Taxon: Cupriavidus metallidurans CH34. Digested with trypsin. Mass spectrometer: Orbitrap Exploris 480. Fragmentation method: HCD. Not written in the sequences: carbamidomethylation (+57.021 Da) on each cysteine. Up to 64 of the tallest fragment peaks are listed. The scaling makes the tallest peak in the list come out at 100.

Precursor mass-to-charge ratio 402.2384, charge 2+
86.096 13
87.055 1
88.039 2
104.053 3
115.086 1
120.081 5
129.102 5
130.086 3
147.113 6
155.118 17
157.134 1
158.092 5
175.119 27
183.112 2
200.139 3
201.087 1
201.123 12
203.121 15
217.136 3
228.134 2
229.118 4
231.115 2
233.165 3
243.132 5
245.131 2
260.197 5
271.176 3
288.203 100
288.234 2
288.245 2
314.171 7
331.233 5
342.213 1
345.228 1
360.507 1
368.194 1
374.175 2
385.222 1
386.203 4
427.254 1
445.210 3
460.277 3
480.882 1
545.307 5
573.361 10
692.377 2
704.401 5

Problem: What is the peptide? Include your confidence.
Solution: VMLEALK
Confidence: 0.99
Could also be: nothing close

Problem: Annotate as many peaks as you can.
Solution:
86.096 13 imm L/I
87.055 1 unassigned
88.039 2 unassigned
104.053 3 imm M
115.086 1 unassigned
120.081 5 unassigned
129.102 5 y1-H2O
130.086 3 y1-NH3
147.113 6 y1
155.118 17 unassigned
157.134 1 unassigned
158.092 5 unassigned
175.119 27 unassigned
183.112 2 unassigned
200.139 3 unassigned
201.087 1 unassigned
201.123 12 unassigned
203.121 15 a2
217.136 3 unassigned
228.134 2 unassigned
229.118 4 unassigned
231.115 2 b2
233.165 3 unassigned
243.132 5 unassigned
245.131 2 unassigned
260.197 5 y2
271.176 3 unassigned
288.203 100 unassigned
288.234 2 unassigned
288.245 2 unassigned
314.171 7 LEA internal
331.233 5 y3
342.213 1 unassigned
345.228 1 unassigned
360.507 1 unassigned
368.194 1 unassigned
374.175 2 MLE internal
385.222 1 unassigned
386.203 4 unassigned
427.254 1 LEAL internal
445.210 3 MLEA internal
460.277 3 y4
480.882 1 unassigned
545.307 5 unassigned
573.361 10 y5
692.377 2 unassigned
704.401 5 y6